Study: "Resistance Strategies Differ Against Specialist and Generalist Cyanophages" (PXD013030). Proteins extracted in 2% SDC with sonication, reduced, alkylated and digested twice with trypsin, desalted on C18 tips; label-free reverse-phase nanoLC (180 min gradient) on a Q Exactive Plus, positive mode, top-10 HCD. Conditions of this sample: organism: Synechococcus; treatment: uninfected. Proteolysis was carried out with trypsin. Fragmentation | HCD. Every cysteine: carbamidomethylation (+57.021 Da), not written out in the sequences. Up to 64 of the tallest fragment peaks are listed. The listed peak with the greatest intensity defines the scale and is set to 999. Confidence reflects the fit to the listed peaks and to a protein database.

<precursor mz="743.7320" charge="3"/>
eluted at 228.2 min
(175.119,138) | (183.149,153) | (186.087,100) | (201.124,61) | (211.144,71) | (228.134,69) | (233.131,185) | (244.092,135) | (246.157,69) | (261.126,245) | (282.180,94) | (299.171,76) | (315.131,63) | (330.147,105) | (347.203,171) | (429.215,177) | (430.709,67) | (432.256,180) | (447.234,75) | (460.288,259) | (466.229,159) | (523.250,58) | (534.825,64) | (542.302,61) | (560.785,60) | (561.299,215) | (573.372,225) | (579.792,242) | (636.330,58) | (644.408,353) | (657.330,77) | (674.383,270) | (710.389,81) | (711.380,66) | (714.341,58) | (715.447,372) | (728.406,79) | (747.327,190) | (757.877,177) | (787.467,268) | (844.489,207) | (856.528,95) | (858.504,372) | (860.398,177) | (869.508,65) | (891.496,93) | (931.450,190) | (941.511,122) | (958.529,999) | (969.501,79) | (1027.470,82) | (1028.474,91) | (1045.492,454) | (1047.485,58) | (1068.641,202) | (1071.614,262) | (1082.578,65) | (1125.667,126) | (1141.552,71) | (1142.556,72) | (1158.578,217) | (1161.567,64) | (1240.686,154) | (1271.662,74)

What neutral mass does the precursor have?
From (m/z − 1.00728) × 3 we get 2228.174 Da.

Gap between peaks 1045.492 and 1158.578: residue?
The match is leucine or isoleucine (L/I): gap 113.086, residue mass 113.084.

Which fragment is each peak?
175.119  y1 +R
246.157  y2 +A
347.203  y3 +T
460.288  y4 +L
573.372  y5 +I
644.408  y6 +A
715.447  y7 +A
844.489  y8 +E
958.529  y9 +N
1071.614  y10 +I
747.327  b8
931.450  b10 +LA
1045.492  b11 +N
1158.578  b12 +L
1271.662  b13 +I
941.511  y9-NH3
1028.474  b11-NH3
1141.552  b12-NH3
228.134  a3
186.087  int(AN)
244.092  int(NE)
299.171  int(LAN)
315.131  int(NEA)
1142.556  b12-NH3 13C

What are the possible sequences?
TPGFSGAELANLINEAAILTAR, very high

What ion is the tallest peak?
Ion y9 is the peak at m/z 958.529: the last 9 residues (NEAAILTAR), charge 1+.

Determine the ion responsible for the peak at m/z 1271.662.
The ion at m/z 1271.662 is b13, corresponding to the first 13 residues (TPGFSGAELANLI), charge 1+.